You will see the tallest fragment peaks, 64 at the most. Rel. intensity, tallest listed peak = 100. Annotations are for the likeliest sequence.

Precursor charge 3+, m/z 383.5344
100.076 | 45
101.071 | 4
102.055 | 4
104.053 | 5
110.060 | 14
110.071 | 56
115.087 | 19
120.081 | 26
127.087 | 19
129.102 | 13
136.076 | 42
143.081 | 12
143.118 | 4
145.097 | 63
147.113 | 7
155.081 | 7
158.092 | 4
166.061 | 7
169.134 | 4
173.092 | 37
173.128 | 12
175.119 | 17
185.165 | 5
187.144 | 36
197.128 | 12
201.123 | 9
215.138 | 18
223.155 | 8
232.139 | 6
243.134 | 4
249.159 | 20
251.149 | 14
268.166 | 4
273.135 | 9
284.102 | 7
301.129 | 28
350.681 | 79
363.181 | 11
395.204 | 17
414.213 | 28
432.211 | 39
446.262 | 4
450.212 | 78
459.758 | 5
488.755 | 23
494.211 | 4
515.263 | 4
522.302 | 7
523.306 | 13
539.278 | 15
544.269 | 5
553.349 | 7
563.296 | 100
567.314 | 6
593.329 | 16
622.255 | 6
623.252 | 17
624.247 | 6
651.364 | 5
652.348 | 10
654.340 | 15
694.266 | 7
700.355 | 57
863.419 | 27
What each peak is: 175.119 y(1), 232.139 y(2), 363.181 y(3), 450.212 y(4), 563.296 y(5), 700.355 y(6), 350.681 y(6) 2+, 863.419 y(7), 432.211 y(7) 2+, 488.755 y(8) 2+, 539.278 y(9) 2+, 173.092 b(2), 158.092 y(1)-NH3, 155.081 b(2)-H2O, 268.166 b(3)-H2O, 145.097 a(2), 173.128 int. LS-CO, 187.144 int. TL-CO, 197.128 int. TL-H2O, 201.123 int. LS, 215.138 int. TL, 223.155 int. HL-CO, 251.149 int. HL, 273.135 int. YH-CO, 301.129 int. YH, 414.213 int. LYH, 515.263 int. TLYH, 104.053 imm(M), 110.071 imm(H), 136.076 imm(Y)
Call: ATLYHLSMGR, 0.99
Mass error: +0.5 ppm
Bond coverage: 9 of 9
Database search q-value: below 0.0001

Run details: Digestion enzyme: trypsin. Acquisition details: instrument Orbitrap Exploris 480, fragmentation HCD.